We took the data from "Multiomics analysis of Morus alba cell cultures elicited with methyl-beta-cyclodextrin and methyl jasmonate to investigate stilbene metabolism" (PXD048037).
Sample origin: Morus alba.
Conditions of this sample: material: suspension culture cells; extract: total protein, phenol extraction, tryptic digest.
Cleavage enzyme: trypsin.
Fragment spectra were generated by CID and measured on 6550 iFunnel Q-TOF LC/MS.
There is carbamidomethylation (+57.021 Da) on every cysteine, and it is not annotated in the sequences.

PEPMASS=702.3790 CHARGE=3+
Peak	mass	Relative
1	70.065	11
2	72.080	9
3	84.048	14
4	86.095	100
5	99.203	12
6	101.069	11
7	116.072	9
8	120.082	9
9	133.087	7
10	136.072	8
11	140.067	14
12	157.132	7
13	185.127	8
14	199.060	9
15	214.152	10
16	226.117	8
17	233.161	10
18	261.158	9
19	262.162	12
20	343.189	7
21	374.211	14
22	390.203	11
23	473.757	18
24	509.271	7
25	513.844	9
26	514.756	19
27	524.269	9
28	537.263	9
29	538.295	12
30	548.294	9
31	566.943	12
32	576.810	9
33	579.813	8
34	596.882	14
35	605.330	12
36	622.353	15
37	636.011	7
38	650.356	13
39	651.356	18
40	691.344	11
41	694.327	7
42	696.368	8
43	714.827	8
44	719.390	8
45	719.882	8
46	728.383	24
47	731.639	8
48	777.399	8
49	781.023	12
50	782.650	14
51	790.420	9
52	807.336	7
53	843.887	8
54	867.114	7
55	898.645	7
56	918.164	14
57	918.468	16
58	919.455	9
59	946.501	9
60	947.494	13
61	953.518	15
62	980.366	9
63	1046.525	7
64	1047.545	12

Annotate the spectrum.
| m/z | ion |
|---|---|
| 86.095 | imm(L/I) |
| 728.383 | y12^2+ |
| 514.756 | y8-H2O^2+ |
| 918.468 | y7 |
| 650.356 | b5 |
| 538.295 | int(PQAIQ) |
| 70.065 | imm(P) |
| 390.203 | b3 |
| 233.161 | a2 |
| 537.263 | b4 |
| 261.158 | b2 |
| 946.501 | b8 |
| 548.294 | y4 |
| 120.082 | imm(F) |
| 696.368 | precursor-H2O^3+ |
| 719.390 | y12-H2O^2+ |
| 719.882 | y12-NH3^2+ |
| 1046.525 | y8 |
| 509.271 | a4 |

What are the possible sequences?
LFEFLPQAIQEQLMLER
Estimated confidence: 99%

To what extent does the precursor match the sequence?
+5.9 ppm, based on a calculated m/z of 702.3748.